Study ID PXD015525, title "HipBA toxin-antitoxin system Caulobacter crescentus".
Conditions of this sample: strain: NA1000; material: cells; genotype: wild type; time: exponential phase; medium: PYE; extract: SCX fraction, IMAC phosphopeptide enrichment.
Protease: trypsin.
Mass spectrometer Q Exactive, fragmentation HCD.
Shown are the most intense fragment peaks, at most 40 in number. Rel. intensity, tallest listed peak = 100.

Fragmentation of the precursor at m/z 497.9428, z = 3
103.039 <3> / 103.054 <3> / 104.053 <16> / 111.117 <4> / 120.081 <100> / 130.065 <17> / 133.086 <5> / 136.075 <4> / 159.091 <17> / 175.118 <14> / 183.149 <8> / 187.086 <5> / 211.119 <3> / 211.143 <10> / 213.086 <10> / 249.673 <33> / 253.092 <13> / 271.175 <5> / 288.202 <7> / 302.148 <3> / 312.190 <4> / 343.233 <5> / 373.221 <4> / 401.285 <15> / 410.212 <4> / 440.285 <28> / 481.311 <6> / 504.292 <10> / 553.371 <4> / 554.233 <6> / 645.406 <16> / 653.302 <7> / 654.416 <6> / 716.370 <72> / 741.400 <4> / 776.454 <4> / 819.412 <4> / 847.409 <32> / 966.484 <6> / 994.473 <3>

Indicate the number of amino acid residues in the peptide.
12 amino acid residues.

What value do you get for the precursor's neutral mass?
The value is 1490.807 Da, the product of (m/z − 1.00728) and 3.

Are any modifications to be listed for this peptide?
No, none.

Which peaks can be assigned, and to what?
175.118 [y1]; 288.202 [y2]; 401.285 [y3]; 249.673 [y4++]; 645.406 [y5]; 504.292 [b4]; 716.370 [b6]; 847.409 [b7]; 994.473 [b8]; 271.175 [y2-NH3]; 481.311 [y4-NH3]; 211.119 [b2-NH3]; 819.412 [a7]; 966.484 [a8]; 183.149 [int. PL-CO]; 211.143 [int. PL]; 213.086 [int. PD]; 104.053 [immonium M]; 120.081 [immonium F]; 136.075 [immonium Y]

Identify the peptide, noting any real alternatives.
* ARLYPDMFPLIR 0.99

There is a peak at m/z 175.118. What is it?
m/z 175.118, ion y1, the last residue (R), charge 1+.

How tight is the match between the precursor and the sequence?
Using the theoretical m/z of 497.9429, one obtains an error of -0.1 ppm.